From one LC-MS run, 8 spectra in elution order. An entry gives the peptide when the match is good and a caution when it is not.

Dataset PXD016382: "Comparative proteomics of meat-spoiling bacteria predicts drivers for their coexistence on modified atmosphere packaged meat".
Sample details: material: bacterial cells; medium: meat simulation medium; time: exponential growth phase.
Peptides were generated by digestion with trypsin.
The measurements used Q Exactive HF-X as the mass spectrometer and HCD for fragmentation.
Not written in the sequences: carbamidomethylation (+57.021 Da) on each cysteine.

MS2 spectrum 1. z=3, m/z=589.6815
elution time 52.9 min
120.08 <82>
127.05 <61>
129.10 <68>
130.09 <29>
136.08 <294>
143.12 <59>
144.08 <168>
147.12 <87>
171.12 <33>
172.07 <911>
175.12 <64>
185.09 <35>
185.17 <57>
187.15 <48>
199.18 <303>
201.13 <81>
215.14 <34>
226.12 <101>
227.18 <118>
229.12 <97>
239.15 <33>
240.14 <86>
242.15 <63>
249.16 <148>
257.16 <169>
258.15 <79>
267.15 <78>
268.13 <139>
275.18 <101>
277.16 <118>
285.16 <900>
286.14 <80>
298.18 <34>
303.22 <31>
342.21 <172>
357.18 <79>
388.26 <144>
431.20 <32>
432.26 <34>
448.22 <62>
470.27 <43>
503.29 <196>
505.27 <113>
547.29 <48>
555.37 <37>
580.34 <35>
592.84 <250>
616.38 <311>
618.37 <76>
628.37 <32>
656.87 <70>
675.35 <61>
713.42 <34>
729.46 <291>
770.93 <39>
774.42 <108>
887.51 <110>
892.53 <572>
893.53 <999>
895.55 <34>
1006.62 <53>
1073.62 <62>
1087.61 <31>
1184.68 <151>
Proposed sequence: LLDLGAPSIIVQN[+0.9840]EKR - 98%
Calculated mass: 1765.9938 Da | Bonds covered: 13 of 15
Interpreted peaks:
120.08 <82> = ?
127.05 <61> = ?
129.10 <68> = ?
130.09 <29> = ?
136.08 <294> = ?
143.12 <59> = ?
144.08 <168> = ?
147.12 <87> = ?
171.12 <33> = ?
172.07 <911> = ?
175.12 <64> = y1
185.09 <35> = ?
185.17 <57> = ?
187.15 <48> = ?
199.18 <303> = a2
201.13 <81> = ?
215.14 <34> = ?
226.12 <101> = ?
227.18 <118> = b2
229.12 <97> = ?
239.15 <33> = ?
240.14 <86> = ?
242.15 <63> = ?
249.16 <148> = ?
257.16 <169> = ?
258.15 <79> = ?
267.15 <78> = ?
268.13 <139> = ?
275.18 <101> = ?
277.16 <118> = ?
285.16 <900> = ?
286.14 <80> = ?
298.18 <34> = ?
303.22 <31> = y2
342.21 <172> = b3
357.18 <79> = ?
388.26 <144> = ?
431.20 <32> = ?
432.26 <34> = y3
448.22 <62> = ?
470.27 <43> = ?
503.29 <196> = ?
505.27 <113> = ?
547.29 <48> = y4
555.37 <37> = ?
580.34 <35> = ?
592.84 <250> = y10²⁺
616.38 <311> = ?
618.37 <76> = ?
628.37 <32> = y11²⁺
656.87 <70> = y12²⁺
675.35 <61> = y5
713.42 <34> = y13²⁺
729.46 <291> = ?
770.93 <39> = y14²⁺
774.42 <108> = y6
887.51 <110> = y7
892.53 <572> = ?
893.53 <999> = ?
895.55 <34> = ?
1006.62 <53> = ?
1073.62 <62> = ?
1087.61 <31> = y9
1184.68 <151> = y10

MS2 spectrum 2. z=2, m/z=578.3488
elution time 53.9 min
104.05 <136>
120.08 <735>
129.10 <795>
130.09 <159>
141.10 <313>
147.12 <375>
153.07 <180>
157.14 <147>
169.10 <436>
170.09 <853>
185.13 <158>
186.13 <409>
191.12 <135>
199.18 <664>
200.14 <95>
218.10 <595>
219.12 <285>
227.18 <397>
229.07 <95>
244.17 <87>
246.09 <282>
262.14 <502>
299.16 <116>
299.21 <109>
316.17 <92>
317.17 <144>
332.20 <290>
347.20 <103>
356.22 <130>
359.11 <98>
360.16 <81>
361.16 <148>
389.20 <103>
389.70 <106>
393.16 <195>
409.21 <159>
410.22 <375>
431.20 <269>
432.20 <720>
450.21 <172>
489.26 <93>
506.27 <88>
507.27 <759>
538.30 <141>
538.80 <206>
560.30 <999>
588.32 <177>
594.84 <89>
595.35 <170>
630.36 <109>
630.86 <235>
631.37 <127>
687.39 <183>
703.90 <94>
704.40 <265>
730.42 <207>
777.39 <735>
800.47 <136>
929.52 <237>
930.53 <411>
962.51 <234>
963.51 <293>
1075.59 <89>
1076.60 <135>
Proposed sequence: LLELVELNGR - 80%
Interpreted peaks:
104.05 <136> = ?
120.08 <735> = ?
129.10 <795> = ?
130.09 <159> = ?
141.10 <313> = ?
147.12 <375> = ?
153.07 <180> = ?
157.14 <147> = ?
169.10 <436> = ?
170.09 <853> = ?
185.13 <158> = ?
186.13 <409> = ?
191.12 <135> = ?
199.18 <664> = a2
200.14 <95> = ?
218.10 <595> = ?
219.12 <285> = ?
227.18 <397> = b2
229.07 <95> = ?
244.17 <87> = ?
246.09 <282> = ?
262.14 <502> = ?
299.16 <116> = ?
299.21 <109> = ?
316.17 <92> = ?
317.17 <144> = ?
332.20 <290> = ?
347.20 <103> = ?
356.22 <130> = b3
359.11 <98> = ?
360.16 <81> = ?
361.16 <148> = ?
389.20 <103> = ?
389.70 <106> = ?
393.16 <195> = ?
409.21 <159> = ?
410.22 <375> = ?
431.20 <269> = ?
432.20 <720> = ?
450.21 <172> = ?
489.26 <93> = ?
506.27 <88> = ?
507.27 <759> = ?
538.30 <141> = ?
538.80 <206> = ?
560.30 <999> = ?
588.32 <177> = y5
594.84 <89> = ?
595.35 <170> = ?
630.36 <109> = ?
630.86 <235> = ?
631.37 <127> = ?
687.39 <183> = y6
703.90 <94> = ?
704.40 <265> = ?
730.42 <207> = ?
777.39 <735> = ?
800.47 <136> = y7
929.52 <237> = y8
930.53 <411> = ?
962.51 <234> = ?
963.51 <293> = ?
1075.59 <89> = ?
1076.60 <135> = ?

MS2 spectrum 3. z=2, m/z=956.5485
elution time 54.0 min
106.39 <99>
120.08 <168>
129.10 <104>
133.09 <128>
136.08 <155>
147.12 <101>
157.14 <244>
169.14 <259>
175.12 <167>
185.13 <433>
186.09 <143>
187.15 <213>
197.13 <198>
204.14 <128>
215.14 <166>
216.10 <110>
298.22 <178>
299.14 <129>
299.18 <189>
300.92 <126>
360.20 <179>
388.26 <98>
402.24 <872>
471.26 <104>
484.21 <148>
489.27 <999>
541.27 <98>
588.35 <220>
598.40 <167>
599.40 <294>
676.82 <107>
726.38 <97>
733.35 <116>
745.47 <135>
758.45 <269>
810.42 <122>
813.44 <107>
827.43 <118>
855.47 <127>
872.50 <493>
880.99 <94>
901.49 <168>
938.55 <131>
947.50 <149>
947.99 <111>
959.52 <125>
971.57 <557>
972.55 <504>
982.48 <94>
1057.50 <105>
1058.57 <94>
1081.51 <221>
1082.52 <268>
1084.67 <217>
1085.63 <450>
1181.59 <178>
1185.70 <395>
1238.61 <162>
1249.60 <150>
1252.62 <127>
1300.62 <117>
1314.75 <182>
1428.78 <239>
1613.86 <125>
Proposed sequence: ALLGQNETIVNGLVSPTGK as its M+1 isotope - 99%
Calculated mass: 1910.0473 Da | Bonds covered: 14 of 18
Interpreted peaks:
106.39 <99> = ?
120.08 <168> = ?
129.10 <104> = y1-H2O
133.09 <128> = ?
136.08 <155> = ?
147.12 <101> = y1
157.14 <244> = a2
169.14 <259> = ?
175.12 <167> = ?
185.13 <433> = b2
186.09 <143> = internal-GQ
187.15 <213> = internal-TI-CO
197.13 <198> = internal-TI-H2O
204.14 <128> = y2
215.14 <166> = internal-TI
216.10 <110> = ?
298.22 <178> = b3
299.14 <129> = ?
299.18 <189> = internal-LGQ
300.92 <126> = ?
360.20 <179> = ?
388.26 <98> = ?
402.24 <872> = y4
471.26 <104> = y5-H2O
484.21 <148> = ?
489.27 <999> = y5
541.27 <98> = ?
588.35 <220> = y6
598.40 <167> = ?
599.40 <294> = ?
676.82 <107> = ?
726.38 <97> = b7
733.35 <116> = ?
745.47 <135> = ?
758.45 <269> = y8
810.42 <122> = ?
813.44 <107> = ?
827.43 <118> = b8
855.47 <127> = y9-NH3
872.50 <493> = y9
880.99 <94> = ?
901.49 <168> = ?
938.55 <131> = ?
947.50 <149> = ?
947.99 <111> = ?
959.52 <125> = ?
971.57 <557> = y10
972.55 <504> = ?
982.48 <94> = ?
1057.50 <105> = ?
1058.57 <94> = ?
1081.51 <221> = ?
1082.52 <268> = ?
1084.67 <217> = ?
1085.63 <450> = ?
1181.59 <178> = ?
1185.70 <395> = y12
1238.61 <162> = ?
1249.60 <150> = ?
1252.62 <127> = ?
1300.62 <117> = ?
1314.75 <182> = y13
1428.78 <239> = y14
1613.86 <125> = y16

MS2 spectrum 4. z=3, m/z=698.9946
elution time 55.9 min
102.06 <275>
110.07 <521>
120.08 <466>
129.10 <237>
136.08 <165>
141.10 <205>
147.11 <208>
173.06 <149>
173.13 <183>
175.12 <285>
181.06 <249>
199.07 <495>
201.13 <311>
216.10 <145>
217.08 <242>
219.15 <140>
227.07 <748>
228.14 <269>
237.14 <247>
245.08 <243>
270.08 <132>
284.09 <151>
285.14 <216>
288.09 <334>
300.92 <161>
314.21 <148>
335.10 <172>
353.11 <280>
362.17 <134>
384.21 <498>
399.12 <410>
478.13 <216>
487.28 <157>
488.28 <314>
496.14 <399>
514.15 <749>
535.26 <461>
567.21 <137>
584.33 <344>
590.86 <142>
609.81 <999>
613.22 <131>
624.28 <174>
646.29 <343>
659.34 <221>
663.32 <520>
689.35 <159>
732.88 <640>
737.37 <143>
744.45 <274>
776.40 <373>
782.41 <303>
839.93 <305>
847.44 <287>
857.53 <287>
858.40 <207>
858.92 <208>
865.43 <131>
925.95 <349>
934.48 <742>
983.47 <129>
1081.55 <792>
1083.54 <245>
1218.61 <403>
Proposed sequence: EDGDDVFVHFSAIQSD[-18.0106]GFK - 55% / EDGDDVFVHFSAIQS[-18.0106]DGFK - 35%
Interpreted peaks for the first candidate:
102.06 <275> = a1
110.07 <521> = imm. H
120.08 <466> = imm. F
129.10 <237> = y1-H2O
136.08 <165> = ?
141.10 <205> = ?
147.11 <208> = y1
173.06 <149> = internal-DG
173.13 <183> = ?
175.12 <285> = ?
181.06 <249> = ?
199.07 <495> = ?
201.13 <311> = ?
216.10 <145> = y4-NH3²⁺
217.08 <242> = a2
219.15 <140> = ?
227.07 <748> = b2-H2O
228.14 <269> = ?
237.14 <247> = internal-VH
245.08 <243> = b2
270.08 <132> = ?
284.09 <151> = b3-H2O
285.14 <216> = internal-HF
288.09 <334> = internal-DGD
300.92 <161> = ?
314.21 <148> = ?
335.10 <172> = ?
353.11 <280> = ?
362.17 <134> = internal-DVF
384.21 <498> = internal-FVH
399.12 <410> = b4-H2O
478.13 <216> = ?
487.28 <157> = ?
488.28 <314> = ?
496.14 <399> = ?
514.15 <749> = b5-H2O
535.26 <461> = y5
567.21 <137> = ?
584.33 <344> = ?
590.86 <142> = ?
609.81 <999> = y11²⁺
613.22 <131> = b6-H2O
624.28 <174> = ?
646.29 <343> = y6-NH3
659.34 <221> = y12²⁺
663.32 <520> = y6
689.35 <159> = ?
732.88 <640> = y13²⁺
737.37 <143> = ?
744.45 <274> = ?
776.40 <373> = y7
782.41 <303> = y14²⁺
839.93 <305> = y15²⁺
847.44 <287> = y8
857.53 <287> = ?
858.40 <207> = ?
858.92 <208> = ?
865.43 <131> = ?
925.95 <349> = y17²⁺
934.48 <742> = y9
983.47 <129> = y18²⁺
1081.55 <792> = y10
1083.54 <245> = ?
1218.61 <403> = y11

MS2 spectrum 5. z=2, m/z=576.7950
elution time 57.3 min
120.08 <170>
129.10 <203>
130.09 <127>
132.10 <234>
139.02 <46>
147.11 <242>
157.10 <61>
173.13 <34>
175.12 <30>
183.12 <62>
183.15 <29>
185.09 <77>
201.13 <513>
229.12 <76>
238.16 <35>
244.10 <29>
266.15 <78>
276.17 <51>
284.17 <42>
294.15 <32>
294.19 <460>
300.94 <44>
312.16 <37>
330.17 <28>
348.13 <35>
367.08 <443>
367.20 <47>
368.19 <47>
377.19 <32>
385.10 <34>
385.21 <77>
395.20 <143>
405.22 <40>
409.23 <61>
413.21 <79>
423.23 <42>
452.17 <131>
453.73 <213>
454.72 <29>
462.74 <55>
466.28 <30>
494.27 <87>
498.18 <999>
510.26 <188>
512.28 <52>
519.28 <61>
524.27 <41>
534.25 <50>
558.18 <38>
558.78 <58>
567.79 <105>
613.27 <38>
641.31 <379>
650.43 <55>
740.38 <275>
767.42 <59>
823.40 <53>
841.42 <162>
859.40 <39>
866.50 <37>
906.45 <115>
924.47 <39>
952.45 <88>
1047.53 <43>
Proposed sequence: DLT[-18.0106]TVMSEFK - 85% / DLTT[-18.0106]VMSEFK - 5%
Calculated mass: 1151.5533 Da | Bonds covered: 9 of 9
Interpreted peaks for the first candidate:
120.08 <170> = imm. F
129.10 <203> = y1-H2O
130.09 <127> = y1-NH3
132.10 <234> = ?
139.02 <46> = ?
147.11 <242> = y1
157.10 <61> = internal-T[-18.0106]T-CO
173.13 <34> = ?
175.12 <30> = ?
183.12 <62> = ?
183.15 <29> = ?
185.09 <77> = internal-T[-18.0106]T
201.13 <513> = a2
229.12 <76> = b2
238.16 <35> = ?
244.10 <29> = ?
266.15 <78> = ?
276.17 <51> = y2-H2O
284.17 <42> = a3
294.15 <32> = b3-H2O
294.19 <460> = y2
300.94 <44> = ?
312.16 <37> = b3
330.17 <28> = ?
348.13 <35> = internal-MSE
367.08 <443> = ?
367.20 <47> = ?
368.19 <47> = ?
377.19 <32> = ?
385.10 <34> = ?
385.21 <77> = a4
395.20 <143> = b4-H2O
405.22 <40> = y3-H2O
409.23 <61> = ?
413.21 <79> = b4
423.23 <42> = y3
452.17 <131> = ?
453.73 <213> = y8-H2O²⁺
454.72 <29> = ?
462.74 <55> = y8²⁺
466.28 <30> = ?
494.27 <87> = b5-H2O
498.18 <999> = ?
510.26 <188> = y4
512.28 <52> = b5
519.28 <61> = y9²⁺
524.27 <41> = ?
534.25 <50> = ?
558.18 <38> = ?
558.78 <58> = ?
567.79 <105> = parent-H2O²⁺
613.27 <38> = ?
641.31 <379> = y5
650.43 <55> = ?
740.38 <275> = y6
767.42 <59> = ?
823.40 <53> = ?
841.42 <162> = y7
859.40 <39> = b8
866.50 <37> = ?
906.45 <115> = y8-H2O
924.47 <39> = y8
952.45 <88> = ?
1047.53 <43> = ?

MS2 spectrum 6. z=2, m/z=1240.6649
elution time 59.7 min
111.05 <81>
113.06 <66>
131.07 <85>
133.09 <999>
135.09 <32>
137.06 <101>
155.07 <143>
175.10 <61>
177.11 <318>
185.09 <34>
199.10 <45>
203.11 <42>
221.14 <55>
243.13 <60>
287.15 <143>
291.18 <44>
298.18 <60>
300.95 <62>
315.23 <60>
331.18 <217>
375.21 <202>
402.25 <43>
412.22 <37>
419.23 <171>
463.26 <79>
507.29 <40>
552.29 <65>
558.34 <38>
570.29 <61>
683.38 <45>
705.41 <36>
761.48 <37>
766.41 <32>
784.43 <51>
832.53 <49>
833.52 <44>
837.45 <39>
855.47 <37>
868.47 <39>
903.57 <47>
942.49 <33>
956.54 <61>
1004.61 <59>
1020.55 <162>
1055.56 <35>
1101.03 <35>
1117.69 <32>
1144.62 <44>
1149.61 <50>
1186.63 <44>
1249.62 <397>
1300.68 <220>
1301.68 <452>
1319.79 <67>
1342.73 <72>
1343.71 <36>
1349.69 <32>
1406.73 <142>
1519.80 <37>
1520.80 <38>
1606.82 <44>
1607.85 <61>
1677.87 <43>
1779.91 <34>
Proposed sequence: SLAGTSALTASLGVTEPAM[+15.9949]FGVNLR as its M+1 isotope - 90%
Calculated mass: 2478.2788 Da | Bonds covered: 9 of 24
Interpreted peaks:
111.05 <81> = ?
113.06 <66> = ?
131.07 <85> = ?
133.09 <999> = ?
135.09 <32> = ?
137.06 <101> = ?
155.07 <143> = ?
175.10 <61> = ?
177.11 <318> = ?
185.09 <34> = ?
199.10 <45> = ?
203.11 <42> = ?
221.14 <55> = ?
243.13 <60> = ?
287.15 <143> = ?
291.18 <44> = ?
298.18 <60> = ?
300.95 <62> = ?
315.23 <60> = ?
331.18 <217> = ?
375.21 <202> = ?
402.25 <43> = y3
412.22 <37> = b5-H2O
419.23 <171> = ?
463.26 <79> = ?
507.29 <40> = ?
552.29 <65> = ?
558.34 <38> = y5
570.29 <61> = b7-H2O
683.38 <45> = b8-H2O
705.41 <36> = y6
761.48 <37> = ?
766.41 <32> = ?
784.43 <51> = b9-H2O
832.53 <49> = ?
833.52 <44> = ?
837.45 <39> = ?
855.47 <37> = b10-H2O
868.47 <39> = ?
903.57 <47> = ?
942.49 <33> = b11-H2O
956.54 <61> = y9-CH4SO
1004.61 <59> = ?
1020.55 <162> = y9
1055.56 <35> = b12-H2O
1101.03 <35> = ?
1117.69 <32> = ?
1144.62 <44> = ?
1149.61 <50> = ?
1186.63 <44> = y11-CH4SO
1249.62 <397> = ?
1300.68 <220> = ?
1301.68 <452> = ?
1319.79 <67> = ?
1342.73 <72> = ?
1343.71 <36> = ?
1349.69 <32> = y12
1406.73 <142> = y13
1519.80 <37> = y14
1520.80 <38> = y14 isotope
1606.82 <44> = y15
1607.85 <61> = ?
1677.87 <43> = y16
1779.91 <34> = ?

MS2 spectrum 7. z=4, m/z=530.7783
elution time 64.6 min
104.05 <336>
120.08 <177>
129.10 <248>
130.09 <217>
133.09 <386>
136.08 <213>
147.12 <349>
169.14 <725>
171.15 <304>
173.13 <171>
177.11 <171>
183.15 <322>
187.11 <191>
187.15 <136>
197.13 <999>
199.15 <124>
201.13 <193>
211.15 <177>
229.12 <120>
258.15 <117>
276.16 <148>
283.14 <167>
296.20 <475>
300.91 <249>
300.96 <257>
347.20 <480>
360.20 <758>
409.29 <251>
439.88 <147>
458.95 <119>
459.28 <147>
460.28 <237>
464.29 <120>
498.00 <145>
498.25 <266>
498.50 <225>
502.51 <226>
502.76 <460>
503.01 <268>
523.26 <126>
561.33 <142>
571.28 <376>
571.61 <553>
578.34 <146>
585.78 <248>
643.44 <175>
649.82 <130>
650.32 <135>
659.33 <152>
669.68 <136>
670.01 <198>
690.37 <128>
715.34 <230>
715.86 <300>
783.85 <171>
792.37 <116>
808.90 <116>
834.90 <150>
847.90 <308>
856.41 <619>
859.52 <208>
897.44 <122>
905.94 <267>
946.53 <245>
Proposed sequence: LPVVPANMQTIIDETIAEK plus a calcium ion in place of two protons (+37.947 Da), site not determined - 90%
Interpreted peaks:
104.05 <336> = imm. M
120.08 <177> = ?
129.10 <248> = y1-H2O
130.09 <217> = y1-NH3
133.09 <386> = ?
136.08 <213> = ?
147.12 <349> = y1
169.14 <725> = ?
171.15 <304> = ?
173.13 <171> = ?
177.11 <171> = ?
183.15 <322> = a2
187.11 <191> = ?
187.15 <136> = ?
197.13 <999> = ?
199.15 <124> = ?
201.13 <193> = ?
211.15 <177> = b2
229.12 <120> = ?
258.15 <117> = y2-H2O
276.16 <148> = y2
283.14 <167> = internal-PAN
296.20 <475> = internal-PVV
300.91 <249> = ?
300.96 <257> = ?
347.20 <480> = y3
360.20 <758> = ?
409.29 <251> = b4
439.88 <147> = ?
458.95 <119> = ?
459.28 <147> = ?
460.28 <237> = y4
464.29 <120> = internal-PVVPA
498.00 <145> = ?
498.25 <266> = ?
498.50 <225> = ?
502.51 <226> = y18⁴⁺
502.76 <460> = y18⁴⁺ isotope
503.01 <268> = y18⁴⁺ 2nd isotope
523.26 <126> = ?
561.33 <142> = y5
571.28 <376> = ?
571.61 <553> = ?
578.34 <146> = internal-PVVPAN
585.78 <248> = y10²⁺
643.44 <175> = ?
649.82 <130> = y11²⁺
650.32 <135> = y11²⁺ isotope
659.33 <152> = ?
669.68 <136> = ?
670.01 <198> = ?
690.37 <128> = y6
715.34 <230> = y12²⁺
715.86 <300> = ?
783.85 <171> = ?
792.37 <116> = ?
808.90 <116> = ?
834.90 <150> = ?
847.90 <308> = y15-NH3²⁺
856.41 <619> = y15²⁺
859.52 <208> = ?
897.44 <122> = y16-NH3²⁺
905.94 <267> = y16²⁺
946.53 <245> = ?

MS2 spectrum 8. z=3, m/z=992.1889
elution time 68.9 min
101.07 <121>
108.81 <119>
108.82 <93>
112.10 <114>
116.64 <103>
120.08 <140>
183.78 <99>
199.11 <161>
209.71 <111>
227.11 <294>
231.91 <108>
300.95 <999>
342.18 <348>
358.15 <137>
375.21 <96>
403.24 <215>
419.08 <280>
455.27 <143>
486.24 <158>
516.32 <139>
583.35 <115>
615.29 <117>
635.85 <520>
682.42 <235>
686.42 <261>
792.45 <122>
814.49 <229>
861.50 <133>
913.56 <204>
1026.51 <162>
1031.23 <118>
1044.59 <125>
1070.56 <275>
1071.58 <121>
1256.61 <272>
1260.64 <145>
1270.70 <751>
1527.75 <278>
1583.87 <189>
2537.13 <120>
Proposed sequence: LGILDAVECVPTFGTEPEMVQGLIAGGAK as its M+2 isotope - 90%
Calculated mass: 2971.5035 Da | Bonds covered: 10 of 28
Interpreted peaks:
101.07 <121> = imm. Q
108.81 <119> = ?
108.82 <93> = ?
112.10 <114> = ?
116.64 <103> = ?
120.08 <140> = imm. F
183.78 <99> = ?
199.11 <161> = ?
209.71 <111> = ?
227.11 <294> = ?
231.91 <108> = ?
300.95 <999> = ?
342.18 <348> = ?
358.15 <137> = internal-PEM
375.21 <96> = ?
403.24 <215> = y5
419.08 <280> = ?
455.27 <143> = ?
486.24 <158> = ?
516.32 <139> = y6
583.35 <115> = b6
615.29 <117> = ?
635.85 <520> = y13²⁺
682.42 <235> = b7
686.42 <261> = y8
792.45 <122> = ?
814.49 <229> = y9
861.50 <133> = ?
913.56 <204> = y10
1026.51 <162> = ?
1031.23 <118> = ?
1044.59 <125> = y11
1070.56 <275> = b10
1071.58 <121> = ?
1256.61 <272> = ?
1260.64 <145> = ?
1270.70 <751> = y13
1527.75 <278> = ?
1583.87 <189> = ?
2537.13 <120> = ?